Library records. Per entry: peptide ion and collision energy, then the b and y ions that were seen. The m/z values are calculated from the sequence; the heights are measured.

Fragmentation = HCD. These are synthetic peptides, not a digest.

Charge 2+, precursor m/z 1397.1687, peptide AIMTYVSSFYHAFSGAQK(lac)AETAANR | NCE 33
175.119/390 (y1);185.128/381 (b2);289.162/83 (y2);316.169/244 (b3);
360.199/160 (y3);417.217/443 (b4);431.236/218 (y4);532.284/384 (y5);
580.280/187 (b5);661.326/287 (y6);679.348/122 (b6);732.363/249 (y7);
815.900/105 (y15++);932.480/177 (y8);1060.538/180 (y9);1131.575/121 (y10);
1188.597/456 (y11);1275.629/484 (y12);1300.603/232 (b11);1422.697/709 (y13);
1493.734/999 (y14);1630.793/773 (y15);1793.857/403 (y16)

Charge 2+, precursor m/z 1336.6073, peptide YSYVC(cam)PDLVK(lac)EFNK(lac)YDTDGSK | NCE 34
147.113/151 (y1);234.145/112 (y2);251.103/740 (b2);291.166/667 (y3);
406.193/264 (y4);414.166/999 (b3);507.241/889 (y5);513.234/407 (b4);
622.268/885 (y6);785.331/763 (y7);985.447/519 (y8);1099.490/633 (y9);
1246.559/745 (y10);1375.601/677 (y11);1575.717/868 (y12);1674.786/353 (y13);
1999.949/341 (y16)

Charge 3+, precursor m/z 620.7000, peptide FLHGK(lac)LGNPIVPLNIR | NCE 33
175.119/54 (y1);261.160/10 (b2);288.203/13 (y2);306.695/132 (y5++);
328.182/8 (b5++);356.229/16 (y6++);384.724/17 (b6++);398.219/41 (b3);
402.246/40 (y3);455.240/16 (b4);461.298/19 (y8++);470.256/144 (b8++);
515.330/53 (y4);518.782/134 (b9++);575.324/10 (b10++);612.383/999 (y5);
655.356/93 (b5);711.451/625 (y6);768.440/77 (b6);824.535/75 (y7);
825.462/72 (b7);921.588/109 (y8);939.505/568 (b8);1036.557/9 (b9);
1149.641/44 (b10);1248.710/11 (b11)

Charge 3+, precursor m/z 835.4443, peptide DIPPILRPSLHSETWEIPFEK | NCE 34
147.113/110 (y1);229.118/90 (b2);276.155/195 (y2);317.184/21 (y5++);
326.171/15 (b3);423.224/96 (y3);520.277/999 (y4);551.835/9 (b10++);
633.361/126 (y5);701.836/18 (y11++);762.403/55 (y6);778.925/7 (b14++);
805.493/8 (b7);871.965/11 (b15++);928.471/16 (y15++);936.486/20 (b16++);
948.483/57 (y7);985.013/27 (y16++);993.028/12 (b17++);1041.555/45 (y17++);
1049.530/56 (y8);1090.081/272 (y18++);1102.662/27 (b10);1138.607/125 (y19++);
1178.573/35 (y9);1265.605/76 (y10);1402.664/13 (y11);1699.833/14 (y14)

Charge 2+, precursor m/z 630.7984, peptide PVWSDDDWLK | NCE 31
147.113/985 (y1);197.128/970 (b2);260.197/496 (y2);383.208/163 (b3);
396.182/8 (y6++);439.698/54 (y7++);446.276/371 (y3);561.303/232 (y4);
585.267/48 (b5);676.330/207 (y5);700.294/25 (b6);791.357/230 (y6);
815.321/22 (b7);878.389/700 (y7);1064.468/999 (y8);1163.537/321 (y9)

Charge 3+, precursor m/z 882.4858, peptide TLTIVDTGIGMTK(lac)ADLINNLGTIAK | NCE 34
147.113/154 (y1);215.139/649 (b2);218.150/316 (y2);316.187/423 (b3);
331.234/167 (y3);429.271/192 (b4);432.282/168 (y4);472.282/22 (y9++);
489.303/528 (y5);528.339/145 (b5);602.387/228 (y6);643.366/64 (b6);
716.430/271 (y7);744.414/33 (b7);801.435/98 (b8);830.473/999 (y8);
914.519/89 (b9);943.557/606 (y9);971.541/56 (b10);1056.641/224 (y10);
1102.581/54 (b11);1171.668/526 (y11);1203.629/48 (b12);1242.705/459 (y12);
1442.821/151 (y13);1543.869/62 (y14);1674.909/24 (y15);1731.931/71 (y16)

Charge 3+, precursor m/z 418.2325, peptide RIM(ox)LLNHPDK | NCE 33
147.113/407 (y1);209.118/382 (b3++);248.629/53 (y4++);262.140/345 (y2);
270.192/431 (b2);359.193/999 (y3);417.228/646 (b3);496.251/118 (y4);
530.312/452 (b4);610.294/235 (y5);643.396/89 (b5);723.378/99 (y6);
757.439/383 (b6)